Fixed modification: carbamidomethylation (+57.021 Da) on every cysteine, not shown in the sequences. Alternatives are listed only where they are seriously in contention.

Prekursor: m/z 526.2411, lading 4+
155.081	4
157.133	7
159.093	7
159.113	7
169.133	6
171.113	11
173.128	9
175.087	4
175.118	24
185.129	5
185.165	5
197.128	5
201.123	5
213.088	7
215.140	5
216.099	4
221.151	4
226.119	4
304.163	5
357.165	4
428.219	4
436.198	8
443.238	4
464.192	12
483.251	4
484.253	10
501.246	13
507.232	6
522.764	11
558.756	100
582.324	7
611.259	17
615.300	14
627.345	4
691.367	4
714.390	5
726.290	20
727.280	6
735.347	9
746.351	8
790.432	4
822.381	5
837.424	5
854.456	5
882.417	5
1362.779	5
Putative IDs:
1. AREERPFDDLFDFCER, 99%
Monoisotopic mass: 2100.9323 Da
Mass error: +1.4 ppm
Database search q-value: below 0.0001
Source protein: DNA polymerase III subunit alpha (dnaE, Q1LQD6)
Position in protein: 864-879
Organism: Cupriavidus metallidurans
Fragment matches:
155.081	4 none
157.133	7 none
159.093	7 none
159.113	7 none
169.133	6 none
171.113	11 none
173.128	9 none
175.087	4 none
175.118	24 y1+
185.129	5 none
185.165	5 none
197.128	5 none
201.123	5 none
213.088	7 none
215.140	5 none
216.099	4 none
221.151	4 none
226.119	4 none
304.163	5 y2+
357.165	4 none
428.219	4 none
436.198	8 none
443.238	4 none
464.192	12 y3+
483.251	4 none
484.253	10 none
501.246	13 b8++
507.232	6 none
522.764	11 none
558.756	100 b9++
582.324	7 none
611.259	17 y4+
615.300	14 b10++
627.345	4 none
691.367	4 none
714.390	5 none
726.290	20 y5+
727.280	6 none
735.347	9 none
746.351	8 b12++
790.432	4 none
822.381	5 none
837.424	5 none
854.456	5 none
882.417	5 none
1362.779	5 none

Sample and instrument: The sample material stems from Cupriavidus metallidurans CH34. The sample: medium: Tris-buffered mineral salt medium with sodium gluconate. Proteolysis: trypsin. The instrument was Orbitrap Exploris 480, and the fragmentation method was HCD.